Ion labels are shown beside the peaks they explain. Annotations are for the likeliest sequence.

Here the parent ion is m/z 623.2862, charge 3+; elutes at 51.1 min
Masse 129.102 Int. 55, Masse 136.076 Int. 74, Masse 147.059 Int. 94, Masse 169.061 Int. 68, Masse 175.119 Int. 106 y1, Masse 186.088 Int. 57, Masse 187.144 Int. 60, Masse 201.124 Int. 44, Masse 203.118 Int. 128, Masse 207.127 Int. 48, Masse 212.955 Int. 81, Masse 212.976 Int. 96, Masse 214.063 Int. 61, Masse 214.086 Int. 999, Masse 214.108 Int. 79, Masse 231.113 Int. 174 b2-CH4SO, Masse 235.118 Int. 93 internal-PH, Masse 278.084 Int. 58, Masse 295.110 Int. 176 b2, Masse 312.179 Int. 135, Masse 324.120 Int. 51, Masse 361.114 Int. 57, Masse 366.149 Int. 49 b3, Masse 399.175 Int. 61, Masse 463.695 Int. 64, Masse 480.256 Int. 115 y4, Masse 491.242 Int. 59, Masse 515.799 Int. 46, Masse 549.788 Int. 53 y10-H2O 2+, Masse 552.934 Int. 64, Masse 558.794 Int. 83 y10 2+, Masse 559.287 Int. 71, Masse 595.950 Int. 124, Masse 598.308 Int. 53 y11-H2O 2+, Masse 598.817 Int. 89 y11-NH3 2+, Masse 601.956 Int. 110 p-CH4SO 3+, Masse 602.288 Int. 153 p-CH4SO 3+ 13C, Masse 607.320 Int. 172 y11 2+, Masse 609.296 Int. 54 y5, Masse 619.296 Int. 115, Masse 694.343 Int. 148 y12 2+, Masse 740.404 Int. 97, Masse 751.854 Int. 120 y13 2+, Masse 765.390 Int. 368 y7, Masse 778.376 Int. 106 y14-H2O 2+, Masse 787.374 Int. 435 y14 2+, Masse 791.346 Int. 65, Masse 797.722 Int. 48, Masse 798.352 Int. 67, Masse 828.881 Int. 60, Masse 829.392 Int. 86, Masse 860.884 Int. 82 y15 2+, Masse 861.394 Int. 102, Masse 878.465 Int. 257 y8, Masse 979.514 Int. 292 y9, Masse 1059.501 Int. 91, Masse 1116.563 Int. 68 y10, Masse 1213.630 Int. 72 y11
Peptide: FM(ox)ADC(pam)PHTIGVEFGTR
ID confidence: 0.99
Modified residues: oxidation on M2 and propionamide on C5; Elemental formula: C81H122N22O25S2; Explained intensity: 50%; Cleavages seen: 12 of 15; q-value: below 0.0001; Species: Bos taurus; Precursor neutral mass: 1866.837 Da; Order not fixed by the main ion series: G10-V11, F13-T15

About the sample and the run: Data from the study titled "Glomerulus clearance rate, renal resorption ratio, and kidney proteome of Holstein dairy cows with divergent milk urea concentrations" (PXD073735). Sample from Bos taurus. Sample conditions: strain: German Holstein; material: kidney cortex and medulla; medium: total mixed ration, 15% crude protein. The digesting enzyme was trypsin. The mass spectrometer was Q Exactive HF.